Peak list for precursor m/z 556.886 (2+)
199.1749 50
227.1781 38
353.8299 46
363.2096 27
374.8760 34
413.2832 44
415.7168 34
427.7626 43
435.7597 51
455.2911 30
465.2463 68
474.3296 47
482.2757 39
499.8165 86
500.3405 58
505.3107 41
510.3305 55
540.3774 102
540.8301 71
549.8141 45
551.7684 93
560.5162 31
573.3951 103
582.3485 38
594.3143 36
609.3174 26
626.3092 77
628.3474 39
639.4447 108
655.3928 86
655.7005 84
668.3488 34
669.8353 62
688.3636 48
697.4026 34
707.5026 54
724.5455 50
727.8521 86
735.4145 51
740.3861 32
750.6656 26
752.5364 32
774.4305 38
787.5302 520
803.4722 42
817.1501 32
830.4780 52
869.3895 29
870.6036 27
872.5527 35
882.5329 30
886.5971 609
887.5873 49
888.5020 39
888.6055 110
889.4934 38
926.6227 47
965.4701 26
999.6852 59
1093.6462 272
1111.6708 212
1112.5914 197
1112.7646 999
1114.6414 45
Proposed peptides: {"ILVK[+86.0368]VLTLK": "fairly confident, 90%"}
Chemical formula: C54H101N11O13
Calculated monoisotopic mass: 1111.7580 Da
Bond coverage: 6 of 8
Order not fixed by the main ion series: T7-K9
Assignments: 474.3296 is y(4), 573.3951 is y(5), 787.5302 is y(6), 886.5971 is y(7), 999.6852 is y(8), 500.3405 is y(8) 2+, 227.1781 is b(2), 540.3774 is b(4), 639.4447 is b(5), 752.5364 is b(6), 1112.7646 is prec

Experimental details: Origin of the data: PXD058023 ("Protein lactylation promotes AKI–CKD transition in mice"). In terms of species, the sample is from Mus musculus. Kidney tissue ground in liquid nitrogen and lysed in 8 M urea with deacetylase inhibitors (NAM, TSA). Proteins reduced with DTT, alkylated with iodoacetamide and digested with trypsin. Lactyl-lysine peptides enriched, analysed by LC-MS/MS on a timsTOF Pro. Experimental condition: material: kidney. The digestion used trypsin. Acquisition instrument: timsTOF Pro. Multiply charged fragments may be listed at their singly charged m/z, since the data were charge-deconvoluted.